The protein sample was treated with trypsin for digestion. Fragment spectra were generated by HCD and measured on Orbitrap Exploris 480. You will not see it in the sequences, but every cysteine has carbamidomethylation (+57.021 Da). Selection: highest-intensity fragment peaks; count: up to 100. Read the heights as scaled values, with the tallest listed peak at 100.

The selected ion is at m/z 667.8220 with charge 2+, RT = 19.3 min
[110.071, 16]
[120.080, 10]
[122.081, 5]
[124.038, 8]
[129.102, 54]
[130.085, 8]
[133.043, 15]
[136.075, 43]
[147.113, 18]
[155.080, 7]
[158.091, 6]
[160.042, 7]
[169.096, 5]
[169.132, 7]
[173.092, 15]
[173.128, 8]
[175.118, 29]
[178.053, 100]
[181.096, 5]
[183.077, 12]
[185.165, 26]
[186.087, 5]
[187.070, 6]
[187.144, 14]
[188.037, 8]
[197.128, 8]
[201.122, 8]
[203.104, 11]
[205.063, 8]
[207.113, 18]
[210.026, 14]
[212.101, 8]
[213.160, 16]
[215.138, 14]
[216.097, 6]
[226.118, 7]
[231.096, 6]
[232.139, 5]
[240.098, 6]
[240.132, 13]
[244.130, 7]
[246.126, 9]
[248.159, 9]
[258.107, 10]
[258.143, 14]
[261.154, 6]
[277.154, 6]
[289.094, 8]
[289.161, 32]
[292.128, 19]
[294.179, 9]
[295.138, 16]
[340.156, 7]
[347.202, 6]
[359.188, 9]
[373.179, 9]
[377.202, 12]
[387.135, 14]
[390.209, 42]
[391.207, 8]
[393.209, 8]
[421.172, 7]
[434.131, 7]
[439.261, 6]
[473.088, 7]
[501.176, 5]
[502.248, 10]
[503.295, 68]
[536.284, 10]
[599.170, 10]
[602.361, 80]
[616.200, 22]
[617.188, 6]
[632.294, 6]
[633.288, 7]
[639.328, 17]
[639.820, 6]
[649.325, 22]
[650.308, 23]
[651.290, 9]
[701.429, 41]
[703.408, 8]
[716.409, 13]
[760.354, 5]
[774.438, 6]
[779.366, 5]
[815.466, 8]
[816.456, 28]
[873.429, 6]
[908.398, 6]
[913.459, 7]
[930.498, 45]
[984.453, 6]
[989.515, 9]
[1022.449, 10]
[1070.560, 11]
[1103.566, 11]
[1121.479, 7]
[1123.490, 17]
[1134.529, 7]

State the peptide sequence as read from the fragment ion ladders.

Precursor m/z = 667.8220, charge = 2+, neutral mass = 1333.629 Da.

y-ion series, C-terminus onward, starting at 19.018 (water plus a proton):
y1 175.118: +156.100 = R
y2 232.139: +57.021 = G
y3 289.161: +57.022 = G
y4 390.209: +101.048 = T
y5 503.295: +113.086 = L/I
y6 602.361: +99.066 = V
y7 701.429: +99.068 = V
y8 816.456: +115.027 = D
y9 930.498: +114.042 = N
From the end of the y ladder to the whole peptide (MH+): 404.14 = an unread stretch

So far the sequence reads [gap 404.14]NDVVLTGGR, with masses in place of the unread parts. I and L are not distinguished.

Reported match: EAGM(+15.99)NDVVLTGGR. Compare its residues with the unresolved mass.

- EAGM(+15.99): calculated 404.137, observed 404.14
The peptide's calculated mass is 1333.630 Da.

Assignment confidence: almost certain, 99%
Ions assigned: 602.361 y6 | 503.295 y5 | 930.498 y9 | 390.209 y4 | 701.429 y7 | 289.161 y3 | 175.118 y1 | 816.456 y8 | 616.200 b6-H2O | 173.092 a2 | 387.135 b4-H2O | 183.077 b2-H2O | 1070.560 y11-CH4SO | 258.107 b3 | 373.179 y4-NH3 | 434.131 int GM(+15.99)ND | 158.091 y1-NH3 | 617.188 b6-NH3 | 216.097 int TGG | 240.098 b3-H2O | 232.139 y2 | 501.176 b5-H2O